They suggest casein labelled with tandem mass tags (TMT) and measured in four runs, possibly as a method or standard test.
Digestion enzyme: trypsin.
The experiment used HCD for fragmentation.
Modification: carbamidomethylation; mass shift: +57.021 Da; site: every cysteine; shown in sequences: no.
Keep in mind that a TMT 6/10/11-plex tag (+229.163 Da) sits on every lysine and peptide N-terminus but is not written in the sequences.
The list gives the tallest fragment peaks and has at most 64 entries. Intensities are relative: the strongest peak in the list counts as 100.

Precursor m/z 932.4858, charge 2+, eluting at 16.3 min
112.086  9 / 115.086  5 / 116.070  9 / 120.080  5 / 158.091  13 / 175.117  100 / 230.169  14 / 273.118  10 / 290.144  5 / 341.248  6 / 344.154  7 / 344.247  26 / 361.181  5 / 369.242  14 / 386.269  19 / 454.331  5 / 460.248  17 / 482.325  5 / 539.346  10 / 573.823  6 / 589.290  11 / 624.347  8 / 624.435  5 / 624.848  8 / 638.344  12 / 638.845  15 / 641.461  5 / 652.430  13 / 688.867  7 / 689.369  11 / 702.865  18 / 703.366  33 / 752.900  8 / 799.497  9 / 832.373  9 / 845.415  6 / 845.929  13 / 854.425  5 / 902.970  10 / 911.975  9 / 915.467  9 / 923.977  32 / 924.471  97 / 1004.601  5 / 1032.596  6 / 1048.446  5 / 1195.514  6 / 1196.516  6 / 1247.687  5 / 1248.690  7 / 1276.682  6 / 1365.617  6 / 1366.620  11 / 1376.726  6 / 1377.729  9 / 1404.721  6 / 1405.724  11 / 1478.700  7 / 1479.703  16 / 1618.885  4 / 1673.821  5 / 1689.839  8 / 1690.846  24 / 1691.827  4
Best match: RIGIFSENEEVADR
Match probability: 99%
Competing matches: none
Modifications: only the fixed ones
Elemental formula: C77[13C]4H131N22[15N]O27
Theoretical neutral mass: 1862.9689 Da
Intensity explained: 51%
Bond coverage: 11 of 13
Fragment ions:
112.086  9 [R-NH3 immonium] / 115.086  5 [n/a] / 116.070  9 [n/a] / 120.080  5 [F immonium] / 158.091  13 [y_1-NH3] / 175.117  100 [y_1] / 230.169  14 [cleaved tag] / 273.118  10 [y_2-NH3] / 290.144  5 [y_2] / 341.248  6 [n/a] / 344.154  7 [y_3-NH3] / 344.247  26 [n/a] / 361.181  5 [y_3] / 369.242  14 [n/a] / 386.269  19 [b_1] / 454.331  5 [n/a] / 460.248  17 [y_4] / 482.325  5 [b_2-NH3] / 539.346  10 [b_3-NH3] / 573.823  6 [b_8²⁺] / 589.290  11 [y_5] / 624.347  8 [n/a] / 624.435  5 [n/a] / 624.848  8 [n/a] / 638.344  12 [b_9²⁺] / 638.845  15 [b_9²⁺ iso1] / 641.461  5 [n/a] / 652.430  13 [b_4-NH3] / 688.867  7 [n/a] / 689.369  11 [n/a] / 702.865  18 [b_10²⁺] / 703.366  33 [n/a] / 752.900  8 [n/a] / 799.497  9 [b_5-NH3] / 832.373  9 [y_7] / 845.415  6 [n/a] / 845.929  13 [n/a] / 854.425  5 [n/a] / 902.970  10 [n/a] / 911.975  9 [n/a] / 915.467  9 [n/a] / 923.977  32 [precursor-NH3²⁺] / 924.471  97 [n/a] / 1004.601  5 [a_7] / 1032.596  6 [b_7] / 1048.446  5 [y_9] / 1195.514  6 [y_10] / 1196.516  6 [y_10 iso1] / 1247.687  5 [n/a] / 1248.690  7 [n/a] / 1276.682  6 [n/a] / 1365.617  6 [y_12] / 1366.620  11 [n/a] / 1376.726  6 [a_10] / 1377.729  9 [a_10 iso1] / 1404.721  6 [b_10] / 1405.724  11 [n/a] / 1478.700  7 [y_13] / 1479.703  16 [n/a] / 1618.885  4 [n/a] / 1673.821  5 [n/a] / 1689.839  8 [b_13] / 1690.846  24 [n/a] / 1691.827  4 [n/a]